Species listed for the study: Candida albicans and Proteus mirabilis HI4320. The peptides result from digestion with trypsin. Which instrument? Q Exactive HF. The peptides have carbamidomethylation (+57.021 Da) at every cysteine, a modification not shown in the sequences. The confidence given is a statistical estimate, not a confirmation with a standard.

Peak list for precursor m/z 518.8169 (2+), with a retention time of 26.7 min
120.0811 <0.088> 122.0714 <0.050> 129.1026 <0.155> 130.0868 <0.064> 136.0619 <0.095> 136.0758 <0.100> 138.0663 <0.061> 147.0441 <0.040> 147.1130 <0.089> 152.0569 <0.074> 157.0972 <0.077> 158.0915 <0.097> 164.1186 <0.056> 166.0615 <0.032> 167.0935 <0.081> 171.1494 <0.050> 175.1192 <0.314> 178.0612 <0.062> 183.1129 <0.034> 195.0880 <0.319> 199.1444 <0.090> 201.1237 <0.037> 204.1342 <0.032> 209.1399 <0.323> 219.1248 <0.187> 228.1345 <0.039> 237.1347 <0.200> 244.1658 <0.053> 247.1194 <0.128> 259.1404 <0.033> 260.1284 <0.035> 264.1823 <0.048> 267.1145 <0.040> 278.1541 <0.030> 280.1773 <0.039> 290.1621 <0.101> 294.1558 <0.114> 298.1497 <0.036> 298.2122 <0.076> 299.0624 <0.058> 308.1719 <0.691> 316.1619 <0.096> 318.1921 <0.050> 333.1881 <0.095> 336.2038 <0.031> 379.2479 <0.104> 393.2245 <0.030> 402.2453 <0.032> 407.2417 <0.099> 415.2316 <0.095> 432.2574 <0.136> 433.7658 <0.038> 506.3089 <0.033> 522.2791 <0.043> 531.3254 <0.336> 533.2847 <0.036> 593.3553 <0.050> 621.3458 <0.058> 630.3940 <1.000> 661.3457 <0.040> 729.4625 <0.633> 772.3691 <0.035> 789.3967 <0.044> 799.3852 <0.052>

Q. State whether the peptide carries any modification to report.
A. Modifications to report: none.

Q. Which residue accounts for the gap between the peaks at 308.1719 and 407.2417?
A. Difference 99.0698, in line with valine (V) (residue mass 99.0684).

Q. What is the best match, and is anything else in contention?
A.
  LGHVVVVGTR - high

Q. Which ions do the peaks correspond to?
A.
m/z 129.1026: int VG-CO
m/z 157.0972: int VG
m/z 158.0915: y1-NH3
m/z 167.0935: int GH-CO
m/z 171.1494: int VV-CO
m/z 175.1192: y1
m/z 195.0880: int GH
m/z 199.1444: int VV
m/z 209.1399: int HV-CO
m/z 237.1347: int HV
m/z 259.1404: y2-NH3
m/z 280.1773: a3
m/z 290.1621: b3-H2O
m/z 294.1558: int GHV
m/z 298.2122: int VVV
m/z 308.1719: b3
m/z 316.1619: y3-NH3
m/z 333.1881: y3
m/z 336.2038: int HVV
m/z 379.2479: a4
m/z 393.2245: int GHVV
m/z 407.2417: b4
m/z 415.2316: y4-NH3
m/z 432.2574: y4
m/z 433.7658: y8²⁺
m/z 506.3089: b5
m/z 531.3254: y5
m/z 630.3940: y6
m/z 729.4625: y7